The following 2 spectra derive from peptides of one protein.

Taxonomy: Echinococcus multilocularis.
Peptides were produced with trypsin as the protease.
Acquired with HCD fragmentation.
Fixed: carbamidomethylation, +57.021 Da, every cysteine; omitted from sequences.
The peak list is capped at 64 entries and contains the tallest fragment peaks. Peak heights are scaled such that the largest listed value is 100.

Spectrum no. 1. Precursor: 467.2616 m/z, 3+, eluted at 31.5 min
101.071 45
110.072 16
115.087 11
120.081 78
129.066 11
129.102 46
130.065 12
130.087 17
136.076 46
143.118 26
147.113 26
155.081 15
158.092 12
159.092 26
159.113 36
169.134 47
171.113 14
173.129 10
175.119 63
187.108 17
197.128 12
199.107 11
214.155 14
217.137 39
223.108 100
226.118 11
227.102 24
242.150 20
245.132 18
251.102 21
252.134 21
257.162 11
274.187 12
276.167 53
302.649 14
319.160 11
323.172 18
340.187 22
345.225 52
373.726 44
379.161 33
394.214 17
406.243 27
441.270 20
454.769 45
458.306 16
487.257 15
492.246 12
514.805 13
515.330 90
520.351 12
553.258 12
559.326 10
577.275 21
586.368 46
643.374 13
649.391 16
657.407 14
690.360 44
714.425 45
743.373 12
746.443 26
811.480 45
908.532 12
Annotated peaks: 175.119: y(1) +R | 274.187: y(2) +V | 345.225: y(3) +A | 458.306: y(4) +L | 515.330: y(5) +G | 586.368: y(6) +A | 657.407: y(7) +A | 714.425: y(8) +G | 811.480: y(9) +P | 406.243: y(9)²⁺ | 908.532: y(10) +P | 454.769: y(10)²⁺ | 251.102: b(2) +SY | 379.161: b(3) +Q | 492.246: b(4) +L | 743.373: b(7) +PPG | 158.092: y(1)-NH3 | 257.162: y(2)-NH3 | 223.108: a(2) | 129.066: internal GA | 143.118: internal GL-CO | 155.081: internal PG | 171.113: internal GL | 214.155: internal QL-CO | 226.118: internal PGA | 242.150: internal QL | 252.134: internal PPG | 323.172: internal PPGA | 101.071: imm(Q) | 136.076: imm(Y)
Putative IDs:
- SYQLPPGAAGLAVR - 99%

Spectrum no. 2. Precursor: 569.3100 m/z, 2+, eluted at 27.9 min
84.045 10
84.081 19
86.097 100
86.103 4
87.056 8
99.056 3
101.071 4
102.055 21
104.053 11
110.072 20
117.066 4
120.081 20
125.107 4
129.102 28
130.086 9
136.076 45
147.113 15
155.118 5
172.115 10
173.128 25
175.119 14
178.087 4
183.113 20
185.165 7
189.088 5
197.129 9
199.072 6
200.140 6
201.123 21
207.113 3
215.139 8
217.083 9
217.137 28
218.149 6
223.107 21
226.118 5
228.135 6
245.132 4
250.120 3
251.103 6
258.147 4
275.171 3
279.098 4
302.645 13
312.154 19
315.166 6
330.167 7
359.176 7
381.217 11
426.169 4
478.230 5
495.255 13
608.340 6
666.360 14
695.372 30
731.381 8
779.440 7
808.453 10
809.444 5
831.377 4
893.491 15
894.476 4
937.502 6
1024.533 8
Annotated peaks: 147.113: y(1) +K | 218.149: y(2) +A | 381.217: y(3) +Y | 495.255: y(4) +N | 608.340: y(5) +L | 695.372: y(6) +S | 808.453: y(7) +I | 937.502: y(8) +E | 1024.533: y(9) +S | 201.123: b(2) +LS | 330.167: b(3) +E | 129.102: y(1)-H2O | 130.086: y(1)-NH3 | 200.140: y(2)-H2O | 478.230: y(4)-NH3 | 183.113: b(2)-H2O | 312.154: b(3)-H2O | 173.128: a(2) | 189.088: internal SE-CO | 199.072: internal SE-H2O | 217.083: internal SE | 228.135: internal LN | 315.166: internal SLN | 84.045: imm(E-H2O) | 84.081: imm(K-NH3) | 86.097: imm(L/I) | 87.056: imm(N) | 102.055: imm(E) | 136.076: imm(Y)
Putative IDs:
- LSEISLNYAK - 99%

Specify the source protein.
Delta-aminolevulinic acid dehydratase (EmuJ_000471300, A0A068XYG4).

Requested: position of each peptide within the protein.
LSEISLNYAK (181-190), SYQLPPGAAGLAVR (254-267).

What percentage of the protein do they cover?
covered=24; length=364 residues; coverage=7%